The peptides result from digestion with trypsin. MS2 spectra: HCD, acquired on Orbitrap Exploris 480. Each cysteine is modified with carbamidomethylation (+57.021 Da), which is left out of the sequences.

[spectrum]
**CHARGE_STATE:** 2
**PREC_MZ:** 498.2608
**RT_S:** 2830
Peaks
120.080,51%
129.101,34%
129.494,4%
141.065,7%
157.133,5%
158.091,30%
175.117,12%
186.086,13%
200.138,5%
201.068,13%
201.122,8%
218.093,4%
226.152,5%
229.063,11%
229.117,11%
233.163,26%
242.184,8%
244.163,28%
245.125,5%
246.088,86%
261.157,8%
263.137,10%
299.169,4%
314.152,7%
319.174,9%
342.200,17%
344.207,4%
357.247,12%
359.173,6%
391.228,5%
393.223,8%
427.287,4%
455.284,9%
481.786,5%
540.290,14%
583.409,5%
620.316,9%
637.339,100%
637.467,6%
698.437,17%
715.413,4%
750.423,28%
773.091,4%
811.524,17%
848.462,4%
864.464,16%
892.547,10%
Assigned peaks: 120.08 = imm F, 158.09 = y1-NH3+, 175.12 = y1+, 218.09 = a2+, 229.06 = b2-NH3+, 245.13 = int. PF, 246.09 = b2+, 319.17 = y5++, 359.17 = b3+, 393.22 = y3+, 540.29 = y4+, 620.32 = y5-NH3+, 637.34 = y5+, 750.42 = y6+, 864.46 = y7+
Best hit: MNLPFFAR (99%)
Modified residues: none | Formula: C47H70N12O10S | Calculated mass: 994.5059 Da | Order not fixed by the main ion series: F6-A7